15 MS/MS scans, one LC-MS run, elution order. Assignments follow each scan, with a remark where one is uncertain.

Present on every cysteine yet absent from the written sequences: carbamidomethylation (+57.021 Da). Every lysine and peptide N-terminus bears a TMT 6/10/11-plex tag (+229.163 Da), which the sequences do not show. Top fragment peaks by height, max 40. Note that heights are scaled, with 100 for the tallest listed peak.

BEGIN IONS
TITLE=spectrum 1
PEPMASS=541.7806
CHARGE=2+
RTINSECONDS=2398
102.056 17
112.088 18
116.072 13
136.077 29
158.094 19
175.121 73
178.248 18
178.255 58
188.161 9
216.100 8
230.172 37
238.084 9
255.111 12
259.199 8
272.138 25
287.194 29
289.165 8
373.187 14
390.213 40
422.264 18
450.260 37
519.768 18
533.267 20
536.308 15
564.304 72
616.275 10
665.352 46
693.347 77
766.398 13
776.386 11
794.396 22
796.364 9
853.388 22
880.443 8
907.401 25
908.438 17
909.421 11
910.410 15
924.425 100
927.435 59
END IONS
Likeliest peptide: GYNETNR
Est. probability: 0.99
Modified residues: only the fixed ones
Calculated monoisotopic mass: 1081.5355 Da
Mass error: +10.3 ppm
Fragment annotation:
175.12: y1
289.17: y2
390.21: y3
796.36: y6
287.19: b1
450.26: b2
564.30: b3
693.35: b4
794.40: b5
908.44: b6
158.09: y1-NH3
272.14: y2-NH3
373.19: y3-NH3
616.28: y5-NH3
776.39: b5-H2O
259.20: a1
422.26: a2
536.31: a3
665.35: a4
766.40: a5
880.44: a6
533.27: prec-NH3^2
216.10: int(TN)
102.06: Imm-E
112.09: Imm-R-NH3
136.08: Imm-Y
230.17: intact tag

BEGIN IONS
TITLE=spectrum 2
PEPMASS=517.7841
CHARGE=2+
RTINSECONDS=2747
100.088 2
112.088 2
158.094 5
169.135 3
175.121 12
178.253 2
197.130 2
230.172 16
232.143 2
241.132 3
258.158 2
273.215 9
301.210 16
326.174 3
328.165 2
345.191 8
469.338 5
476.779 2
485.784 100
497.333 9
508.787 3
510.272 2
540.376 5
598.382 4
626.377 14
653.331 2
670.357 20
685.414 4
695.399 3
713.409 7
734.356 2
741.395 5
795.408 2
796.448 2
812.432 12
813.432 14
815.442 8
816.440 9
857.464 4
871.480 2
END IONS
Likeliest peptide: APVESM[Oxidation]R
Est. probability: 0.99
Modified residues: oxidation on M6
Calculated monoisotopic mass: 1033.5429 Da
Mass error: +10.4 ppm
Fragment annotation:
175.12: y1
734.36: y6
301.21: b1
497.33: b3
626.38: b4
713.41: b5
158.09: y1-NH3
258.16: y2-CH4SO
345.19: y3-CH4SO
670.36: y6-CH4SO
695.40: b5-H2O
796.45: b6-CH4SO
273.22: a1
469.34: a3
598.38: a4
685.41: a5
485.78: prec-CH4SO^2
326.17: int(PVE)
112.09: Imm-R-NH3
230.17: intact tag

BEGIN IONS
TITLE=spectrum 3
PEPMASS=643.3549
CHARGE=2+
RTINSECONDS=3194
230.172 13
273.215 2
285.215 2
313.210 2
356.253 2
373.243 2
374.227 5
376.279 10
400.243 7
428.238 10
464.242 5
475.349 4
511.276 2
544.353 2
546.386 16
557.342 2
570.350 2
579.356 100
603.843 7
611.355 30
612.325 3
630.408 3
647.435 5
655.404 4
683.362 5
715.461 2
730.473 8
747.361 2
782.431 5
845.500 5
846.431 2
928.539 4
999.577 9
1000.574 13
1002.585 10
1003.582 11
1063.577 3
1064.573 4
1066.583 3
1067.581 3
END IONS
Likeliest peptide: M[Oxidation]DM[Oxidation]TAVK
Est. probability: 0.90
Modified residues: oxidation on M1 and oxidation on M3
Calculated monoisotopic mass: 1284.6823 Da
Mass error: +10.0 ppm
Fragment annotation:
376.28: y1
475.35: y2
546.39: y3
647.44: y4
630.41: y4-NH3
464.24: a2
230.17: intact tag

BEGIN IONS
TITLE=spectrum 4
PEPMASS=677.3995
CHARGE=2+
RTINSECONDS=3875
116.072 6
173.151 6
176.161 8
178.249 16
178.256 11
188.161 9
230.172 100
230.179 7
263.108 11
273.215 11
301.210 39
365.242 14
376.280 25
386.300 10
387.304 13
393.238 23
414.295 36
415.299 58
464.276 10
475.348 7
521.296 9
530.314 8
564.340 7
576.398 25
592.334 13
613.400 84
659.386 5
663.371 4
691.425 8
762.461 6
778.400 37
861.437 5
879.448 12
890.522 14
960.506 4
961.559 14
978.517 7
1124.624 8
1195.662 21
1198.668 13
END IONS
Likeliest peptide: YAGAADTVK
Est. probability: 0.99
Modified residues: only the fixed ones
Calculated monoisotopic mass: 1352.7706 Da
Mass error: +10.2 ppm
Fragment annotation:
376.28: y1
475.35: y2
576.40: y3
691.43: y4
762.46: y5
890.52: y7
961.56: y8
393.24: b1
464.28: b2
521.30: b3
592.33: b4
663.37: b5
778.40: b6
879.45: b7
978.52: b8
861.44: b7-H2O
960.51: b8-H2O
365.24: a1
564.34: a4
230.17: intact tag

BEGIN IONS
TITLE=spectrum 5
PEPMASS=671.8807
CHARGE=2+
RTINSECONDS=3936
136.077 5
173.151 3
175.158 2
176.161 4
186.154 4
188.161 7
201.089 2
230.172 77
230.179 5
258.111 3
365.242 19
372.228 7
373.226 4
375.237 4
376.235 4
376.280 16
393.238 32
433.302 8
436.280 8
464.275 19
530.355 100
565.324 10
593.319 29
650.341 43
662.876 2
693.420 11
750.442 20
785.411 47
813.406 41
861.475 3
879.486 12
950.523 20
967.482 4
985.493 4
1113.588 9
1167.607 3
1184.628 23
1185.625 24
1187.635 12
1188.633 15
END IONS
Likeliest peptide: YAEGYPGK
Est. probability: 0.99
Modified residues: only the fixed ones
Calculated monoisotopic mass: 1341.7334 Da
Mass error: +10.0 ppm
Fragment annotation:
376.28: y1
433.30: y2
530.36: y3
693.42: y4
750.44: y5
879.49: y6
950.52: y7
393.24: b1
464.28: b2
593.32: b3
650.34: b4
813.41: b5
967.48: b7
861.48: y6-H2O
365.24: a1
436.28: a2
565.32: a3
785.41: a5
662.88: prec-H2O^2
201.09: int(AE)
258.11: int(AEG)
136.08: Imm-Y
230.17: intact tag

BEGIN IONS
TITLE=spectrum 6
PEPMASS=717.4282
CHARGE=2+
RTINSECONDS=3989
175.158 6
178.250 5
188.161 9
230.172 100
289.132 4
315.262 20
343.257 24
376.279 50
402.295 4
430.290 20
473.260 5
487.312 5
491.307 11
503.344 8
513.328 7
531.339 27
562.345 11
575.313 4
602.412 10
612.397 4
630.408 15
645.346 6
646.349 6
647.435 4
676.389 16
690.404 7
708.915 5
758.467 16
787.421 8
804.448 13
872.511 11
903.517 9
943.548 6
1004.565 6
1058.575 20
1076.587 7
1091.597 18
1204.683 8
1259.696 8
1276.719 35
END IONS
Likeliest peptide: LSTVQNADK
Est. probability: 0.99
Modified residues: only the fixed ones
Calculated monoisotopic mass: 1432.8291 Da
Mass error: +8.9 ppm
Fragment annotation:
376.28: y1
491.31: y2
562.35: y3
676.39: y4
804.45: y5
903.52: y6
1004.57: y7
1091.60: y8
343.26: b1
430.29: b2
531.34: b3
630.41: b4
758.47: b5
872.51: b6
943.55: b7
1058.58: b8
787.42: y5-NH3
513.33: b3-H2O
612.40: b4-H2O
315.26: a1
402.30: a2
503.34: a3
602.41: a4
708.92: prec-NH3^2
230.17: intact tag

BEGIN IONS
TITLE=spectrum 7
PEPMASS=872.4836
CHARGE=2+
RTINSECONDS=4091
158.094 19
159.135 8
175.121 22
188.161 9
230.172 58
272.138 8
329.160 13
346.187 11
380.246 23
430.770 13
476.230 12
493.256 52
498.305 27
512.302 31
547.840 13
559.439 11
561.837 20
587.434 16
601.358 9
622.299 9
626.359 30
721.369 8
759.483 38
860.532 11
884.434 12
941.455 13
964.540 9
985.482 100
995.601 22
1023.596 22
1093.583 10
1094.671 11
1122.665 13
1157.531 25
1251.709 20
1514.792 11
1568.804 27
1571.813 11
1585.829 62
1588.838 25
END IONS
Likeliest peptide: KGDTYVEFGGGR
Est. probability: 0.99
Modified residues: only the fixed ones
Calculated monoisotopic mass: 1742.9357 Da
Mass error: +9.7 ppm
Fragment annotation:
175.12: y1
346.19: y4
493.26: y5
622.30: y6
721.37: y7
884.43: y8
985.48: y9
1157.53: y11
587.43: b1
759.48: b3
860.53: b4
1023.60: b5
1122.67: b6
561.84: b6^2
1251.71: b7
626.36: b7^2
158.09: y1-NH3
272.14: y3-NH3
329.16: y4-NH3
476.23: y5-NH3
559.44: a1
995.60: a5
1094.67: a6
230.17: intact tag

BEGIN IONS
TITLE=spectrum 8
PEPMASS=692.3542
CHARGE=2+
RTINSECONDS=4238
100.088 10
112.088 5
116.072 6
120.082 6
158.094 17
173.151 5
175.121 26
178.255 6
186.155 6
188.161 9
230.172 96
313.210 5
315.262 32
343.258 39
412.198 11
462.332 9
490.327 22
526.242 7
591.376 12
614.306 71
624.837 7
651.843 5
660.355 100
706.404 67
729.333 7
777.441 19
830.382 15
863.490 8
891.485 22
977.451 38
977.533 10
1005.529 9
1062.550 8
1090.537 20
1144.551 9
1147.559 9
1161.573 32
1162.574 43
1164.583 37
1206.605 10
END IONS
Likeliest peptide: LFTDANNGM[Oxidation]R
Est. probability: 0.99
Modified residues: oxidation on M9
Calculated monoisotopic mass: 1382.6815 Da
Mass error: +8.9 ppm
Fragment annotation:
175.12: y1
343.26: b1
490.33: b2
591.38: b3
706.40: b4
777.44: b5
891.49: b6
1005.53: b7
1062.55: b8
158.09: y1-NH3
614.31: y6-CH4SO
729.33: y7-CH4SO
830.38: y8-CH4SO
977.45: y9-CH4SO
315.26: a1
462.33: a2
863.49: a6
977.53: a7
660.36: prec-CH4SO^2
112.09: Imm-R-NH3
120.08: Imm-F
230.17: intact tag

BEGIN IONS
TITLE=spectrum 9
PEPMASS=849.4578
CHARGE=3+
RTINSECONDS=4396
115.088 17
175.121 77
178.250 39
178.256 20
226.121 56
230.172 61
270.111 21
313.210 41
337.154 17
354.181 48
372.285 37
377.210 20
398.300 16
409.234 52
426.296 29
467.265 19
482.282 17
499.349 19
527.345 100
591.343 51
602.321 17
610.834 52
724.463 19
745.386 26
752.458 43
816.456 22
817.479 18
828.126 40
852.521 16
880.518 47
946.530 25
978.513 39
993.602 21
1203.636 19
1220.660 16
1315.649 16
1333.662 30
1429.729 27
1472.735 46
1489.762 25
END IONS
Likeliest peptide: M[Oxidation]ITPQQLPGDQEGEVLRPHR
Est. probability: 0.90
Modified residues: oxidation on M1
Calculated monoisotopic mass: 2545.3274 Da
Mass error: +9.5 ppm
Fragment annotation:
175.12: y1
409.23: y3
482.28: y8^2
1220.66: y10
610.83: y10^2
1489.76: y13
745.39: y13^2
978.51: y17^2
377.21: b1
591.34: b3
816.46: b5
946.53: y8-NH3
1203.64: y10-NH3
602.32: y10-NH3^2
1472.74: y13-NH3
426.30: b2-CH4SO
527.35: b3-CH4SO
752.46: b5-CH4SO
880.52: b6-CH4SO
993.60: b7-CH4SO
828.13: prec-CH4SO^3
270.11: int(PGD)
354.18: int(PQQ)
467.27: int(PQQL)
230.17: intact tag

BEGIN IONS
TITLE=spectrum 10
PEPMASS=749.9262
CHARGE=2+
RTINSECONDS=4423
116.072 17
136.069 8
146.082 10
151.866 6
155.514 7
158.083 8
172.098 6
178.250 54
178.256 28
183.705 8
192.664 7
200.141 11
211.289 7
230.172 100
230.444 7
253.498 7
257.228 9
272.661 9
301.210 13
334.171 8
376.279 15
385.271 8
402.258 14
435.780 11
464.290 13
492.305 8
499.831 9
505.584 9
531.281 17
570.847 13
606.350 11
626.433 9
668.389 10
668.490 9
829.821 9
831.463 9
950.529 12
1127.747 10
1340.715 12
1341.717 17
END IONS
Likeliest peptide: ATFGPQYEK
Est. probability: 0.98
Modified residues: only the fixed ones
Calculated monoisotopic mass: 1497.8233 Da
Mass error: +9.7 ppm
Fragment annotation:
376.28: y1
668.39: y3
950.53: y6
301.21: b1
402.26: b2
606.35: b4
831.46: b6
230.17: intact tag

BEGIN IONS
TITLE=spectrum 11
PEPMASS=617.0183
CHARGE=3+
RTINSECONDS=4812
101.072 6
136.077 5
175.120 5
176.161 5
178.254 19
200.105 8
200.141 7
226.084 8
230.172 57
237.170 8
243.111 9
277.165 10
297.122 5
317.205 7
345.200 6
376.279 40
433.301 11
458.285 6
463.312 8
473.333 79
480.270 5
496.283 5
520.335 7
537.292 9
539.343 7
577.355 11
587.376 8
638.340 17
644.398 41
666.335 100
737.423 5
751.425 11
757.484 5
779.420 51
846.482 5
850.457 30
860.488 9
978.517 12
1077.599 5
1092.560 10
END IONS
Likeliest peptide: SYGEIAQNIGNPK
Est. probability: 0.99
Modified residues: only the fixed ones
Calculated monoisotopic mass: 1848.0147 Da
Mass error: +9.9 ppm
Fragment annotation:
376.28: y1
473.33: y2
237.17: y2^2
587.38: y3
644.40: y4
757.48: y5
317.21: b1
480.27: b2
537.29: b3
666.34: b4
779.42: b5
850.46: b6
978.52: b7
1092.56: b8
638.34: a4
751.43: a5
200.11: int(AQ)
243.11: int(QN)
101.07: Imm-Q
136.08: Imm-Y
230.17: intact tag

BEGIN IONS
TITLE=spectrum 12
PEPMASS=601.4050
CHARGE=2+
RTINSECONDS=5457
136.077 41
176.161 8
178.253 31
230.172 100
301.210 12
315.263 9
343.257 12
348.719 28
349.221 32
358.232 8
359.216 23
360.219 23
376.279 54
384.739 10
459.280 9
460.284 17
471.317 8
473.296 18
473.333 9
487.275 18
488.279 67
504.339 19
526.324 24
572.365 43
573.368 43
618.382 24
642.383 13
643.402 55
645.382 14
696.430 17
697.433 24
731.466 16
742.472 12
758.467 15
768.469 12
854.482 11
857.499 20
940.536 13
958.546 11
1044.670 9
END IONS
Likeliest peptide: LAGIEIK
Est. probability: 0.50
Other candidates: ALGEILK, 0.25
Fragment annotation for the first candidate:
376.28: y1
343.26: b1
471.32: b3
315.26: a1
230.17: intact tag

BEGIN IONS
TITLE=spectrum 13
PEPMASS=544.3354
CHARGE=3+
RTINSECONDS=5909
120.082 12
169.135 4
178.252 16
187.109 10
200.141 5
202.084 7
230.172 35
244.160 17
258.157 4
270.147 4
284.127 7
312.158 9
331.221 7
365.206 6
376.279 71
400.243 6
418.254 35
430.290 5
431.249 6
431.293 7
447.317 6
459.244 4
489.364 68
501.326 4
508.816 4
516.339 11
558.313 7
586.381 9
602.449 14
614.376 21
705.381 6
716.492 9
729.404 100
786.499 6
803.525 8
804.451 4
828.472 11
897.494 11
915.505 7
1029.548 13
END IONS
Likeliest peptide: TSPVDVSNLLK
Est. probability: 0.99
Modified residues: only the fixed ones
Calculated monoisotopic mass: 1629.9707 Da
Mass error: +8.4 ppm
Fragment annotation:
376.28: y1
489.36: y2
602.45: y3
716.49: y4
803.53: y5
331.22: b1
418.25: b2
614.38: b4
729.40: b5
828.47: b6
915.51: b7
1029.55: b8
786.50: y5-NH3
400.24: b2-H2O
897.49: b7-H2O
586.38: a4
187.11: int(VS)
202.08: int(SN)
312.16: int(PVD)
230.17: intact tag

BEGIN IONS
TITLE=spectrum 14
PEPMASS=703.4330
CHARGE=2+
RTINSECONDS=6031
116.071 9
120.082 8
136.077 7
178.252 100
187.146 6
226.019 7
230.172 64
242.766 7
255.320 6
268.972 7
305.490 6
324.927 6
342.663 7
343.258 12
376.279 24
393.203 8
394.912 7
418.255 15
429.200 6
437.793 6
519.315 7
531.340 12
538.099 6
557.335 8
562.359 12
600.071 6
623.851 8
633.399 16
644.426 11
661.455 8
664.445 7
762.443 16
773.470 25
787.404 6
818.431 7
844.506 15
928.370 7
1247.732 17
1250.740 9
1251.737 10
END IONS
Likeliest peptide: TSLLEAWK
Est. probability: 0.99
Modified residues: only the fixed ones
Calculated monoisotopic mass: 1404.8382 Da
Mass error: +9.4 ppm
Fragment annotation:
376.28: y1
562.36: y2
633.40: y3
762.44: y4
418.26: b2
531.34: b3
644.43: b4
773.47: b5
844.51: b6
230.17: intact tag

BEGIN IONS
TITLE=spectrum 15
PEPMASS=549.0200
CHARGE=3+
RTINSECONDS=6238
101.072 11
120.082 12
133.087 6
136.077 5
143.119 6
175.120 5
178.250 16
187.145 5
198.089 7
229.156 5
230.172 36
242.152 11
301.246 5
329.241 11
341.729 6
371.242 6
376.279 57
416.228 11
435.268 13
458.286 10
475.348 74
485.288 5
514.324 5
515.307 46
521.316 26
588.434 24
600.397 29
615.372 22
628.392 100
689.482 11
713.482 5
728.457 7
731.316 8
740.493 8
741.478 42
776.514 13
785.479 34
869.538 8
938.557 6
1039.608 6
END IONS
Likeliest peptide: VEGILQSTLVK
Est. probability: 0.99
Modified residues: only the fixed ones
Calculated monoisotopic mass: 1644.0228 Da
Mass error: +9.4 ppm
Fragment annotation:
376.28: y1
475.35: y2
588.43: y3
689.48: y4
776.51: y5
329.24: b1
458.29: b2
515.31: b3
628.39: b4
741.48: b5
869.54: b6
938.56: b7-H2O
1039.61: b8-H2O
301.25: a1
600.40: a4
713.48: a5
242.15: int(LQ)
101.07: Imm-Q
230.17: intact tag

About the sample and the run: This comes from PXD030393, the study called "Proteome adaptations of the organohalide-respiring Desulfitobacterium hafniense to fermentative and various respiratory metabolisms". Species: Desulfitobacterium hafniense DCB-2. Recorded for this sample: strain: DCB-2; material: cells; extract: OFF-Gel peptide fraction; fraction: 06. Protein cleavage by trypsin. Instrument: Orbitrap Fusion Lumos (fragmentation by HCD).